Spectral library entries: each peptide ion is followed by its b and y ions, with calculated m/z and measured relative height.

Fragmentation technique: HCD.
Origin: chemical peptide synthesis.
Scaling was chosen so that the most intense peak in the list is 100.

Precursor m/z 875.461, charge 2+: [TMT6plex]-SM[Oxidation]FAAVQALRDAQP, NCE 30
317.202; 22% <b1>
718.382; 22% <b11^2>
753.380; 11% <b5>
753.900; 11% <b12^2>
817.930; 100% <b13^2>
852.449; 11% <b6>
898.474; 11% <y8>
1068.580; 11% <y10>

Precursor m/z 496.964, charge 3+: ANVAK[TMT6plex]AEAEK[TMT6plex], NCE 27
186.087; 56% <b2>
285.156; 28% <b3>
356.193; 7% <b4>
357.229; 21% <b5^2>
376.276; 23% <y1>
392.748; 6% <b6^2>
457.269; 10% <b7^2>
492.787; 6% <b8^2>
505.318; 43% <y2>
567.350; 62% <y6^2>
576.355; 99% <y3>
602.869; 100% <y7^2>
652.403; 20% <y8^2>
705.398; 31% <y4>
713.451; 4% <b5>
776.435; 36% <y5>

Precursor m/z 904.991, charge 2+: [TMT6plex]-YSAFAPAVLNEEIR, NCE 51
175.119; 100% <y1>
288.203; 65% <y2>
393.234; 82% <b1>
417.246; 11% <y3>
480.266; 100% <b2>
546.288; 5% <y4>
551.303; 88% <b3>
660.331; 3% <y5>
698.371; 63% <b4>
769.408; 50% <b5>
773.415; 2% <y6>
866.461; 5% <b6>
872.484; 2% <y7>
937.498; 9% <b7>
943.521; 1% <y8>
1036.567; 2% <b8>
1040.573; 3% <y9>

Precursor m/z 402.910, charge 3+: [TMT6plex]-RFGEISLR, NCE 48
175.119; 100% <y1>
193.639; 17% <b1^2>
244.663; 4% <y4^2>
267.173; 1% <b2^2>
288.203; 12% <y2>
295.684; 11% <b3^2>
360.206; 33% <b4^2>
375.235; 38% <y3>
386.271; 4% <b1>
488.319; 40% <y4>
590.361; 3% <b3>
617.362; 2% <y5>
674.383; 25% <y6>
719.404; 9% <b4>
821.452; 4% <y7>

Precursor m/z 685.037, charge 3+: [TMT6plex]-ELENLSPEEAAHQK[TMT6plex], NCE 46
321.200; 9% <y3^2>
359.213; 59% <b1>
376.276; 48% <y1>
472.297; 44% <b2>
504.334; 58% <y2>
601.339; 78% <b3>
641.393; 17% <y3>
712.430; 7% <y4>
715.382; 100% <b4>
783.467; 5% <y5>
828.466; 22% <b5>
912.510; 2% <y6>
915.498; 17% <b6>
1138.605; 1% <y8>
1141.594; 2% <b8>
1270.636; 1% <b9>